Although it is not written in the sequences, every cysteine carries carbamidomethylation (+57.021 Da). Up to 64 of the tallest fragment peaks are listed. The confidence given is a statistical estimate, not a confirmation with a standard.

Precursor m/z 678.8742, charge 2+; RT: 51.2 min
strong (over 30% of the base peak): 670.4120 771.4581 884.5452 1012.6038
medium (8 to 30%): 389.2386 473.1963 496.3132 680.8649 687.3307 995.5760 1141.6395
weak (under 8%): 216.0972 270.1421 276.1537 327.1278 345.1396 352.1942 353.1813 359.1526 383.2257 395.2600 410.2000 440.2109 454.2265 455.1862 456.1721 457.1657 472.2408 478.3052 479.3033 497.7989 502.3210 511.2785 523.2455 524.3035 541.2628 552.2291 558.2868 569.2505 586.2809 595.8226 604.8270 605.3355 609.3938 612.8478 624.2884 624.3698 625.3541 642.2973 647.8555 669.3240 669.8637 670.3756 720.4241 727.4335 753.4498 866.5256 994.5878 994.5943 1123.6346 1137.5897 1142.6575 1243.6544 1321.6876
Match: NTEQLTPAILEK
How sure: confident, 99%
Mods: none | Bonds covered: 8 of 11 | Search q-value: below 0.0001
Peak identities:
y2	276.1537
y3	389.2386
y4	502.3210
y6	670.4120
y7	771.4581
y8	884.5452
y9	1012.6038
y10	1141.6395
b2	216.0972
b3	345.1396
b4	473.1963
b5	586.2809
b6	687.3307
y7-H2O	753.4498
y8-H2O	866.5256
y9-H2O	994.5943
y9-NH3	995.5760
y9-H2O^2	497.7989
y10-H2O	1123.6346
y11-H2O^2	612.8478
b3-H2O	327.1278
b4-H2O	455.1862
b4-NH3	456.1721
b5-NH3	569.2505
b6-H2O	669.3240
a5	558.2868
prec-H2O^2	669.8637
int TPA	270.1421
int TEQ	359.1526
int LTPA	383.2257
int TEQL	472.2408
int PAILE	524.3035

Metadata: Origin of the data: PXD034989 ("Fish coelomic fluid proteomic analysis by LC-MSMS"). The digest was prepared with trypsin. MS instrument: timsTOF Pro.